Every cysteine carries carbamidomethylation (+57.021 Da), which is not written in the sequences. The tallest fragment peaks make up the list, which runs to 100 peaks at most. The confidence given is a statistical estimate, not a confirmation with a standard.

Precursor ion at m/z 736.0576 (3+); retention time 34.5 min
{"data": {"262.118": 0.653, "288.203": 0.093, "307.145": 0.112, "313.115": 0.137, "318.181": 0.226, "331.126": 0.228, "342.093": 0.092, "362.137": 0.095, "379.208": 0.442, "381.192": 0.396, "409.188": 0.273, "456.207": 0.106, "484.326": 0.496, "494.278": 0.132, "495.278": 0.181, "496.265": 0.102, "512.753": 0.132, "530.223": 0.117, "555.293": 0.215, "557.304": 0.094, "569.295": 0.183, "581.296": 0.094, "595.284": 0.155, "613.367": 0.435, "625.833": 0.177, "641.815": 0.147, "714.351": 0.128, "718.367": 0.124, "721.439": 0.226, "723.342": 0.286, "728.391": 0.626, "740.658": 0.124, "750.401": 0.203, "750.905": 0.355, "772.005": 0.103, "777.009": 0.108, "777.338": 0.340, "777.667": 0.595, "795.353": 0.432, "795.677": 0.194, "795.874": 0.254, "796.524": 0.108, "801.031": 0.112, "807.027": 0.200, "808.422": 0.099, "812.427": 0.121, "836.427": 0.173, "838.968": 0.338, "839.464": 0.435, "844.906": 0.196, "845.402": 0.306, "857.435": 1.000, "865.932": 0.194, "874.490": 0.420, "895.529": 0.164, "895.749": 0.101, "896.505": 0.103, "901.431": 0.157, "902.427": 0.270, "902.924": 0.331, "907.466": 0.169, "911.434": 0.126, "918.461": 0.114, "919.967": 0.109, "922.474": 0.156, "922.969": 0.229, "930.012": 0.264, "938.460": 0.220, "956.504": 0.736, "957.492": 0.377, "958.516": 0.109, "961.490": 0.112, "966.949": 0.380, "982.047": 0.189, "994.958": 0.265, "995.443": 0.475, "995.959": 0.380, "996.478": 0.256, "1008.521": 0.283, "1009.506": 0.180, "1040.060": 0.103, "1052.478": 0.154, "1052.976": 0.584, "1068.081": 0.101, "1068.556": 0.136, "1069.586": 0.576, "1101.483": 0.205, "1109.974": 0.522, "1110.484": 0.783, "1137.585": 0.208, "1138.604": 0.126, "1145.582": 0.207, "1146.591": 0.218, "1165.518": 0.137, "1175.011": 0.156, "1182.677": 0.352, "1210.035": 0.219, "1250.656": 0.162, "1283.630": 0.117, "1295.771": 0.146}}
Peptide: AGN(+0.98)SQAPFHILLVEDEPVIR (very likely, 95%)
Theoretical neutral mass: 2205.1430 Da
Mass error: +3.6 ppm
Bond coverage: 14 of 19
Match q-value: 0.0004
Species: Myxococcus xanthus
Peak assignments: 857.44 y7, 956.50 y8, 728.39 y6, 1069.59 y9, 484.33 y4, 613.37 y5, 839.46 y14 2+ isotope, 874.49 y15 2+, 1182.68 y10, 838.97 y14 2+, 930.01 y16-NH3 2+, 331.13 b4, 721.44 internal PFHILL, 1137.59 b11, 982.05 y17 2+, 569.30 b11 2+, 625.83 b12 2+, 1250.66 b12, 901.43 b17-H2O 2+, 1295.77 y11, 313.12 b4-H2O, 512.75 b10 2+, 530.22 b6, 456.21 b9 2+, 1068.08 y19 2+, 288.20 y2

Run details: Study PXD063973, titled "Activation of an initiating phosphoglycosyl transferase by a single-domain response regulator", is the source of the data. Organism of origin: Myxococcus xanthus DK 1622. Sample details: strain: DK1622 background; material: cells. Digestion enzyme: trypsin. Mass spectrometer Orbitrap Exploris 480, fragmentation HCD.